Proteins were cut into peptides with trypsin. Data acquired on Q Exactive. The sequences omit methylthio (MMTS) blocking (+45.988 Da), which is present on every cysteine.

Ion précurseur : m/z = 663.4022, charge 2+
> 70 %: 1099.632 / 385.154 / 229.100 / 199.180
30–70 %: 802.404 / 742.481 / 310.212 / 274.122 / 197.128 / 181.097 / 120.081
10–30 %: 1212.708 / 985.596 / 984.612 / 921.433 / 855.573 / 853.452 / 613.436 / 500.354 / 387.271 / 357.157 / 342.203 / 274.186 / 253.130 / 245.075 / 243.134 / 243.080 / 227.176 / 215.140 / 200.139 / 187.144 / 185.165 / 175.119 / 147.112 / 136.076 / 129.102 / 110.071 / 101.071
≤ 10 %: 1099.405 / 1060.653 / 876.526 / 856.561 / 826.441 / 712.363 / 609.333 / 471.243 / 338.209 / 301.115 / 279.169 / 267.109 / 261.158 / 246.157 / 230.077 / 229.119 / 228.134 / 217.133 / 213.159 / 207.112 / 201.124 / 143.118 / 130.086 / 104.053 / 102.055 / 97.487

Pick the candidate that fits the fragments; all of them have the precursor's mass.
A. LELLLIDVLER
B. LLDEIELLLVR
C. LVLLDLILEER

B, sequence LLDEIELLLVR. Matching the b and y ions to the spectrum gives 3 for A, 14 for B and 3 for C.

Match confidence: probable
Labelled peaks:
imm(E) 102.055
y1 175.119
a2 199.180
b2 227.176
y2 274.186
b3 342.203
y3 387.271
b4 471.243
y4 500.354
y5 613.436
y6 742.481
b7 826.441
y7 855.573
y8 984.612
y9 1099.632
y10 1212.708